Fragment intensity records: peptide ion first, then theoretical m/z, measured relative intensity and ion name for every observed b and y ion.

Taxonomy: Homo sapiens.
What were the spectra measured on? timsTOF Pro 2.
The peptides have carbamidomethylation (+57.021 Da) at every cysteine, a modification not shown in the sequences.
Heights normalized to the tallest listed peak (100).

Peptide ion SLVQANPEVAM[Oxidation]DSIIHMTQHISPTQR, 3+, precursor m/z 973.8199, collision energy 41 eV
300.192,61 b3
428.250,45 b4
499.287,36 b5
588.310,100 y5
613.330,95 b6
838.453,30 y7
882.447,40 y15^2
938.494,35 b9
955.964,32 y16^2
991.483,61 y17^2
1041.503,48 b19^2
1067.559,51 y9
1154.065,23 y20^2
1211.086,78 y21^2
1246.605,30 y22^2
1310.634,42 y23^2

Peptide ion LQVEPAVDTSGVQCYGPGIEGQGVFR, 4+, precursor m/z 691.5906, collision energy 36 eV
242.150,61 b2
322.187,52 y2
341.218,48 b3
470.261,57 b4
478.277,100 y4
530.283,68 y10^2
558.793,80 y11^2
606.336,88 y5
638.351,61 b6
663.357,96 y6
720.340,59 y13^2
737.419,57 b7
784.370,63 y14^2
792.400,45 y7
852.446,62 b8
905.484,76 y8
953.494,67 b9
962.505,34 y9
1059.558,66 y10
1097.547,48 b11
1116.580,28 y11
1279.643,24 y12
1439.674,39 y13

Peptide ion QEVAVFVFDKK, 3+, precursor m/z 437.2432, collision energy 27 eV
258.108,75 b2
275.208,53 y2
357.177,52 b3
390.235,32 y3
428.214,23 b4
527.282,37 b5
537.303,71 y4
636.372,100 y5
674.351,55 b6
773.419,36 b7
783.440,33 y6
882.508,26 y7

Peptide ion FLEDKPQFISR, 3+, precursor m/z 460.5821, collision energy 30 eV
261.655,31 y4^2
262.151,56 y2
365.692,20 b6^2
374.211,5 y6^2
495.772,27 y8^2
522.303,87 y4
559.798,9 b9^2
560.293,17 y9^2
616.835,25 y10^2
633.324,17 b5
650.362,27 y5
730.377,14 b6
747.415,100 y6
858.436,19 b7
875.510,20 y7
990.537,12 y8
1005.504,14 b8

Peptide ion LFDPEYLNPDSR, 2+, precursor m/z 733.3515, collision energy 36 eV
376.187,54 b3
474.231,8 y4
588.274,40 y5
701.358,100 y6
765.345,53 b6
864.421,34 y7
878.429,46 b7
993.464,53 y8
1090.516,52 y9
1205.543,30 y10

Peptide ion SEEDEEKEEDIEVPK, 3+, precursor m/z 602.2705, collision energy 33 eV
217.082,55 b2
244.166,82 y2
343.234,53 y3
346.124,51 b3
415.219,100 y7^2
461.151,55 b4
472.277,43 y4
543.787,87 y9^2
608.309,52 y10^2
610.725,78 b10^2
672.830,84 y11^2
700.388,62 y6
719.237,24 b6
730.344,64 y12^2
794.865,75 y13^2
859.386,46 y14^2
958.473,32 y8
976.374,48 b8
1220.444,51 b10

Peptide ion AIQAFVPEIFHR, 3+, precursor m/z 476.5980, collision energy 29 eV
313.187,57 b3
384.224,51 b4
399.716,84 y6^2
459.246,51 y3
531.293,46 b5
572.330,82 y4
622.333,73 y10^2
630.361,45 b6
701.373,75 y5
798.426,100 y6
897.494,29 y7
1044.562,53 y8
1115.600,32 y9
1116.609,24 b10